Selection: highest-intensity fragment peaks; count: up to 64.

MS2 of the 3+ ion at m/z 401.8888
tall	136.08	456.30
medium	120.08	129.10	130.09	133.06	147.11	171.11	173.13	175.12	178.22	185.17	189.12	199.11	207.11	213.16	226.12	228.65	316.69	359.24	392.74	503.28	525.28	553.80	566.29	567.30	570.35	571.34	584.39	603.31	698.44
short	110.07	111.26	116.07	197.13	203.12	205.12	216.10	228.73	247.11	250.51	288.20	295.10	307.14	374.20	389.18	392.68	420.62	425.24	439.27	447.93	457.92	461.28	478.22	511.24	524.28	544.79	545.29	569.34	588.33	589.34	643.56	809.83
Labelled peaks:
175.12  y1 +R
288.20  y2 +L
359.24  y3 +A
456.30  y4 +P
228.65  y4^2
584.39  y5 +K
698.44  y6 +N
503.28  y9^2 +GSY
553.80  y10^2 +T
199.11  b2 +PT
439.27  y4-NH3
545.29  y10-NH3^2
171.11  a2
136.08  imm Y
Suggested sequence: PTGSYNKPALR
Conf.: almost certain
Formula: C53H86N16O16
Calculated monoisotopic mass: 1202.6408 Da
Intensity explained: 36%
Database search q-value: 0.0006

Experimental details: The proteins were cleaved with trypsin. MS/MS on Orbitrap Fusion Lumos, fragmentation by HCD.